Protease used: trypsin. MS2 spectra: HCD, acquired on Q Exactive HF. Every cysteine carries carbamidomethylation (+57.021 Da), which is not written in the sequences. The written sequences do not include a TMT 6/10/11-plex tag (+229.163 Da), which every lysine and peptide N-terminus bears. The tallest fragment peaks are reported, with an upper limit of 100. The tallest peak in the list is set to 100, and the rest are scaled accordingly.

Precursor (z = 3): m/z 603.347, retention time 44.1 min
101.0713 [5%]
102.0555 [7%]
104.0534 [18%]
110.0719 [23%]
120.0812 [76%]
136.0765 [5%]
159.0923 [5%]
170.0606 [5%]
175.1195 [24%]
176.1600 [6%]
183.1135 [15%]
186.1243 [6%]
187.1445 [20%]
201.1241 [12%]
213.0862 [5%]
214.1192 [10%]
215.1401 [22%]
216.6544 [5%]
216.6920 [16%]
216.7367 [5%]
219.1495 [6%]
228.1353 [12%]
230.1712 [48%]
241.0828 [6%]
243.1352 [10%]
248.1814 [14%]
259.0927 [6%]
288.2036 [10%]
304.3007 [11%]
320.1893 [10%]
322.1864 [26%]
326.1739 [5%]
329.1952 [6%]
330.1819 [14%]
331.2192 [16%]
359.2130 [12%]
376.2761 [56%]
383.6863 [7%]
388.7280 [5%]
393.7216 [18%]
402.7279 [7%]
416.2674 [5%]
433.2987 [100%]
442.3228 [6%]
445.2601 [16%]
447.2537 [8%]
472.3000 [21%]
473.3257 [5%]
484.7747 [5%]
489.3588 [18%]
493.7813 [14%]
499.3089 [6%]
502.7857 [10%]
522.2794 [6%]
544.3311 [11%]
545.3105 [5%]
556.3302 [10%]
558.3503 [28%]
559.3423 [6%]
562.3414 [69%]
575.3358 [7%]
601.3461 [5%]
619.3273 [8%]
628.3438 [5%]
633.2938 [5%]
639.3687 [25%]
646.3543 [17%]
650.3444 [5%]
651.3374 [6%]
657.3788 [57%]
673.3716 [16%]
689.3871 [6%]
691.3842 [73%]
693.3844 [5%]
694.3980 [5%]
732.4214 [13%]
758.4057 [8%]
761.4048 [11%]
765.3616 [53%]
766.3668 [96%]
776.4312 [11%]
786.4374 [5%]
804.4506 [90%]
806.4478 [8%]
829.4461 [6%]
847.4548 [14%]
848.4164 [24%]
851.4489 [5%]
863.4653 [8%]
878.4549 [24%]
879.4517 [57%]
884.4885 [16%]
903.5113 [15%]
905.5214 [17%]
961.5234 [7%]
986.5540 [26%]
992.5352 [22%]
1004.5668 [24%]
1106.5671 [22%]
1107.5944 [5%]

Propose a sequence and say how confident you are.
TPAGTFVTLEEGK [99%]

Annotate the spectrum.
- 102.0555: immonium E
- 120.0812: immonium F
- 183.1135: int(VT-H2O)
- 187.1445: int(TL-CO)
- 201.1241: int(VT)
- 215.1401: int(TL)
- 230.1712: whole tag
- 241.0828: int(EE-H2O)
- 243.1352: int(LE)
- 259.0927: int(EE)
- 331.2192: b1
- 376.2761: y1
- 416.2674: y2-NH3
- 433.2987: y2
- 499.3089: b3
- 544.3311: y3-H2O
- 545.3105: y3-NH3
- 556.3302: b4
- 562.3414: y3
- 639.3687: b5-H2O
- 646.3543: y10-H2O++
- 657.3788: b5
- 673.3716: y4-H2O
- 691.3842: y4
- 786.4374: b6-H2O
- 804.4506: b6
- 903.5113: b7
- 905.5214: y6
- 986.5540: b8-H2O
- 1004.5668: b8

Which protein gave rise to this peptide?
Nicotinamide phosphoribosyltransferase (Nampt, Q80Z29), residues 435 to 447.

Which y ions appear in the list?
y1, y2, y3, y4 and y6.

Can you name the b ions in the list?
b1, b3, b4, b5, b6, b7 and b8.